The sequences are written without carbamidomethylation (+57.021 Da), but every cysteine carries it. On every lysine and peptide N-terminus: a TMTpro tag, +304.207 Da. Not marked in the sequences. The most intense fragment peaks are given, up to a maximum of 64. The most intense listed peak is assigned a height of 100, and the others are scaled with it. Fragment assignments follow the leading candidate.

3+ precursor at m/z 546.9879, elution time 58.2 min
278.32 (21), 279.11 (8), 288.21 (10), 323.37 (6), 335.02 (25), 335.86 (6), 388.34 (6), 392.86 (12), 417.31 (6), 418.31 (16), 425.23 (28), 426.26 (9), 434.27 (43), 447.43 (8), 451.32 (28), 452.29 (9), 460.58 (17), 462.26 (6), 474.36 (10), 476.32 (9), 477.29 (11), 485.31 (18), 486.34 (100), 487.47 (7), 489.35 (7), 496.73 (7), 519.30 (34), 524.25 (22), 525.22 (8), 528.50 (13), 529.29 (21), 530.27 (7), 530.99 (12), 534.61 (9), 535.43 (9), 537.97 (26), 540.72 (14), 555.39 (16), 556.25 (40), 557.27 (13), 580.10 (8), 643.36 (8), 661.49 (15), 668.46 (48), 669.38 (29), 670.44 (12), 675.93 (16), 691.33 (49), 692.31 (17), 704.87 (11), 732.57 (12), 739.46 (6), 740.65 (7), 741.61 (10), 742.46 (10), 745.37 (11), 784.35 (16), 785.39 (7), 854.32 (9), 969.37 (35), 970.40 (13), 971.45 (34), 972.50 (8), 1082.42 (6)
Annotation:
y2 +LR 288.21
b4 691.33
b5 +Y 854.32
b6 +N[+0.9840] 969.37
b6(2+) 485.31
b7 +I 1082.42
b6-18(2+) 476.32
b4 isotope 692.31
b6 isotope 970.40
Candidate: ADSLYN[+0.9840]IRLLR - 75%
Precursor neutral mass: 1637.942 Da

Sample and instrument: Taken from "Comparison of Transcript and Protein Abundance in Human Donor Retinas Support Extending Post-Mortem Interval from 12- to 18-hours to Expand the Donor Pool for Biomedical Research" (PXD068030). The specimen is from Homo sapiens. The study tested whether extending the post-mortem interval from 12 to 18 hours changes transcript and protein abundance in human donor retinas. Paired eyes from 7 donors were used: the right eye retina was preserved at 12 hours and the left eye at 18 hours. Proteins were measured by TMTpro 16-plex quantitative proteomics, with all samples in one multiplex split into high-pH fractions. Sample details: material: retina (macular punch inferior to fovea); mixed in multiplex: post-mortem interval 12 h and 18 h, 7 donors; fraction: high pH fraction 22% acetonitrile. For digestion, trypsin was used. The instrument in this experiment was Orbitrap Eclipse; ions were fragmented by CID. The fragment scans are low resolution (about ±0.5 m/z).